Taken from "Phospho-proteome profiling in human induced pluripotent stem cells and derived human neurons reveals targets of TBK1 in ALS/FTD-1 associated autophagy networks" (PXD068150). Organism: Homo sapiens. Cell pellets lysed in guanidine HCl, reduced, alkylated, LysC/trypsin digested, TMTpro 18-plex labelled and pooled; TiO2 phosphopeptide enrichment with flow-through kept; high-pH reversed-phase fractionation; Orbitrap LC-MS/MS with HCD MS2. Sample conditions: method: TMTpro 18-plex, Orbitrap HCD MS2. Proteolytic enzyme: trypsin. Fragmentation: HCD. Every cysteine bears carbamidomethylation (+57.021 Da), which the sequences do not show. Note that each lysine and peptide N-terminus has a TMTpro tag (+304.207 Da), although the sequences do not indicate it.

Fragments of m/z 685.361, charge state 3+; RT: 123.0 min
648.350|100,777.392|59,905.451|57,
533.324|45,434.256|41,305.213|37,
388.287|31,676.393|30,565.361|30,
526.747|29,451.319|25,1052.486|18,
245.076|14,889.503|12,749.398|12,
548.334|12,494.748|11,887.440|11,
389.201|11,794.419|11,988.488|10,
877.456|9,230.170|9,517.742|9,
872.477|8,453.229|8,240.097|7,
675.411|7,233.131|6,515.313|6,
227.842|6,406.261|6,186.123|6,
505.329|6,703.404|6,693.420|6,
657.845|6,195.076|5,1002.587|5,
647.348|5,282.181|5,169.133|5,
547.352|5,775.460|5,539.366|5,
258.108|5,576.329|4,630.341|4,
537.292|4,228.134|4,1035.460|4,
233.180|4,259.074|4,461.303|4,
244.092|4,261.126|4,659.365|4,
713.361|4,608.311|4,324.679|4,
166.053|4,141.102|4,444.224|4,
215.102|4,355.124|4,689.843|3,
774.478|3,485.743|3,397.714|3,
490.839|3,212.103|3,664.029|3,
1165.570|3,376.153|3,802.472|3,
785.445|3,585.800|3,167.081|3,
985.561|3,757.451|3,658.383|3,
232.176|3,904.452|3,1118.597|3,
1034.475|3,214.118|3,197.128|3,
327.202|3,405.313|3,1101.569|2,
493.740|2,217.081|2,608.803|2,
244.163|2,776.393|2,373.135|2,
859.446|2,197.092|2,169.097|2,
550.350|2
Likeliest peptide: EVDEQM(ox)LNVQ(-nh3)NK
Certainty: likely
Peak assignments: 451.319 -> y1; 565.361 -> y2; 676.393 -> y3; 775.460 -> y4; 889.503 -> y5; 1002.587 -> y6; 434.256 -> b1; 533.324 -> b2; 648.350 -> b3; 777.392 -> b4; 905.451 -> b5; 1052.486 -> b6; 1165.570 -> b7; 547.352 -> y2-H2O; 548.334 -> y2-NH3; 658.383 -> y3-H2O; 659.365 -> y3-NH3; 757.451 -> y4-H2O; 872.477 -> y5-NH3; 985.561 -> y6-NH3; 515.313 -> b2-H2O; 630.341 -> b3-H2O; 887.440 -> b5-H2O; 988.488 -> b6-CH4SO; 1034.475 -> b6-H2O; 1035.460 -> b6-NH3; 1101.569 -> b7-CH4SO; 406.261 -> a1; 505.329 -> a2; 749.398 -> a4; 877.456 -> a5; 664.029 -> precursor-CH4SO+++; 186.123 -> internal NV-CO; 214.118 -> internal NV; 215.102 -> internal VD; 217.081 -> internal DE-CO; 228.134 -> internal LN; 233.131 -> internal M(ox)L-CO; 240.097 -> internal EQ-H2O; 245.076 -> internal DE; 258.108 -> internal EQ; 261.126 -> internal M(ox)L; 327.202 -> internal LNV; 355.124 -> internal DEQ-H2O; 373.135 -> internal DEQ; 305.213 -> intact tag